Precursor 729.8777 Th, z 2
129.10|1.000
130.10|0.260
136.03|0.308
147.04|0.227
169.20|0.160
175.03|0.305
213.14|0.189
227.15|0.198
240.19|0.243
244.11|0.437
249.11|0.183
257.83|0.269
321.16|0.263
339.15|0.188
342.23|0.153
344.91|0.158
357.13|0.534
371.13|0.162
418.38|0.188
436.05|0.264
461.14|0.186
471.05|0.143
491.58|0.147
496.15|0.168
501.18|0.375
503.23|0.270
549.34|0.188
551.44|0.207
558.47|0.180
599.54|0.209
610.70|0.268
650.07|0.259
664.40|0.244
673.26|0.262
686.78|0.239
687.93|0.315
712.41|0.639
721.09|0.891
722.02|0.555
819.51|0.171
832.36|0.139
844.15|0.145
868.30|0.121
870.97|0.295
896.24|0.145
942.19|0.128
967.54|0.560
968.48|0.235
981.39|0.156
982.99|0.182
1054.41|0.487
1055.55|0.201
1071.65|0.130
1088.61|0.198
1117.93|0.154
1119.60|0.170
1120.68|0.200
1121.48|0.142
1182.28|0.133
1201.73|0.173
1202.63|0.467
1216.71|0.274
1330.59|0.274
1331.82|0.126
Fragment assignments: {"147.04": "y_1 +K", "436.05": "y_4 +TST", "549.34": "y_5 +I", "650.07": "y_6 +T", "967.54": "y_9 +PYG", "1054.41": "y_10 +S", "1330.59": "y_12 +EF", "257.83": "b_2 +KE", "129.10": "y_1-H2O", "721.09": "precursor-H2O^2+", "136.03": "Y immonium", "968.48": "y_9 13C", "1055.55": "y_10 13C"}
Match: KEFSPYGTITSTK 99%
Modified residues: none
Chemical formula: C66H103N15O22
Monoisotopic mass: 1457.7402 Da
Precursor error: +0.4 ppm
Explained intensity: 31%
Backbone bonds with an ion: 8 of 12
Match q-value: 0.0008

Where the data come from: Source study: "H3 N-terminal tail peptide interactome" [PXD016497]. Taxonomy: Xenopus laevis. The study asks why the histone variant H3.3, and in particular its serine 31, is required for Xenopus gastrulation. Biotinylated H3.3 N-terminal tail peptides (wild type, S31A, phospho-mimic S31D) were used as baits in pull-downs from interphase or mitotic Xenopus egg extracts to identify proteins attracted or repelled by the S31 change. Sample conditions: material: egg extract; extract: biotinylated H3.3 N-terminal tail peptide pull-down, streptavidin beads. Peptides were generated by digestion with trypsin. Data were collected with HCD fragmentation on Orbitrap Fusion. Fragment masses are of low resolution, good to about 0.5 m/z.